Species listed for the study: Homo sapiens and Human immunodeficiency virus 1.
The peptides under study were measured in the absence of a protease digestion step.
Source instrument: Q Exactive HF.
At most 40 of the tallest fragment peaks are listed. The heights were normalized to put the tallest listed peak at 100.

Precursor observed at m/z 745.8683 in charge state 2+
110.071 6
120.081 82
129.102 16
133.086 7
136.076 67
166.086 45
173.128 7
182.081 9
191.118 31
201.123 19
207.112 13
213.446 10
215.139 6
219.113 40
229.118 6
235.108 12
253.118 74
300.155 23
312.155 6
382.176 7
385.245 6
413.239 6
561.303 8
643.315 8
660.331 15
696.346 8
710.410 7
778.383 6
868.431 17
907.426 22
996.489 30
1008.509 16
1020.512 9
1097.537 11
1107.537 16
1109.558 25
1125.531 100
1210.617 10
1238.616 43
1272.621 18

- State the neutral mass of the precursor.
  Neutral mass: 1489.722 Da; formula: (m/z − 1.00728) × 2.

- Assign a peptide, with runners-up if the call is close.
  FAYTGRTAQELSF, 99%

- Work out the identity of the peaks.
  y1 = 166.086, y2 = 253.118, y9 = 1008.509, y10 = 1109.558, y11 = 1272.621, b2 = 219.113, b3 = 382.176, b6 = 696.346, b8 = 868.431, b9 = 996.489, b10 = 1125.531, b11 = 1238.616, y2-18 = 235.108, a2 = 191.118, a10 = 1097.537, a11 = 1210.617, int LS-28 = 173.128, int LS = 201.123, imm(F) = 120.081, imm(Y) = 136.076

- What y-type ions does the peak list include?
  y1, y2, y9, y10 and y11.